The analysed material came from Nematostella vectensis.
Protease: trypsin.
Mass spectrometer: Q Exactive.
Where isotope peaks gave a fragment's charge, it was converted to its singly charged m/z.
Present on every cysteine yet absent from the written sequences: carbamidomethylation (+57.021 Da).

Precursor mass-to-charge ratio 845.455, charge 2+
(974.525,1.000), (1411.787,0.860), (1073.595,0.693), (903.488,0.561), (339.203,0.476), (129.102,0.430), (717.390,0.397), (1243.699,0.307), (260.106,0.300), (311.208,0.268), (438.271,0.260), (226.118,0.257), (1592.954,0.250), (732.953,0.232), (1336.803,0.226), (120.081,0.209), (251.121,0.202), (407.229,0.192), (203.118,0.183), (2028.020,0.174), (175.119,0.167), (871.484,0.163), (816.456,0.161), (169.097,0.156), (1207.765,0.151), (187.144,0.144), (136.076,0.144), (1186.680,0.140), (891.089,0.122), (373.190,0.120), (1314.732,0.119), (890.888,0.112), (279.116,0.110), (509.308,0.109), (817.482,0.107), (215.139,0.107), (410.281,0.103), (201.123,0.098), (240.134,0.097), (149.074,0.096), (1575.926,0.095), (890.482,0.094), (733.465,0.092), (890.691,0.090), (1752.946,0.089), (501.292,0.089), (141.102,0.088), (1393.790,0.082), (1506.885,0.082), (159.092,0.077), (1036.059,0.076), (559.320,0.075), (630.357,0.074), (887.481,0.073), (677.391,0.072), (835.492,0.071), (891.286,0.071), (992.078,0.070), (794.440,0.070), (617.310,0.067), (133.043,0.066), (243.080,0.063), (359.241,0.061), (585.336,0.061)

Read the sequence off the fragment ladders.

Precursor: m/z 845.455; charge: 2+; neutral mass: 1688.895 Da.

For the y series, read from the C-terminus and start from water plus a proton (19.018):
y1 175.119: +156.101 = R
y3 359.241: +184.122 = maybe A + L/I; order not shown
y5 559.320: +200.079 = maybe A + E; order not shown
y6 630.357: +71.037 = A
y7 717.390: +87.033 = S
y8 816.456: +99.066 = V
y9 903.488: +87.032 = S
y10 974.525: +71.037 = A
y11 1073.595: +99.070 = V
y12 1186.680: +113.085 = L/I
y13 1243.699: +57.019 = G
y14 1314.732: +71.033 = A
y15 1411.787: +97.055 = P
What remains between the final y ion and the whole peptide (MH+)? 278.12 = maybe F + M; order not shown

b ions read from the N-terminal end; the starting point is a proton (1.007):
b2 279.116: +278.109 = maybe D + Y, or F + M; order not shown
b(n) 617.310: +338.194 = an unassigned stretch

Combined: [278.109]PAGLVASVSA[200.079][184.122]R. These steps give only the mass of each gap. Any L could be I.

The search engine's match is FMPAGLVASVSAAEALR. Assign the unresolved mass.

- FM: calculated 278.109, observed 278.109
- AE: calculated 200.080, observed 200.079
- AL: calculated 184.121, observed 184.122
Calculated mass 1688.892 Da; observed 1688.895 Da.

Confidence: 0.99
Labelled peaks: 120.081 immonium F, 141.102 PA-CO internal, 169.097 PA internal, 175.119 y1, 226.118 PAG internal, 251.121 a2, 279.116 b2, 339.203 PAGL internal, 359.241 y3, 438.271 PAGLV internal, 509.308 PAGLVA internal, 559.320 y5, 617.310 b6, 630.357 y6, 717.390 y7, 816.456 y8, 903.488 y9, 974.525 y10, 1073.595 y11, 1186.680 y12, 1243.699 y13, 1314.732 y14, 1393.790 y15-H2O, 1411.787 y15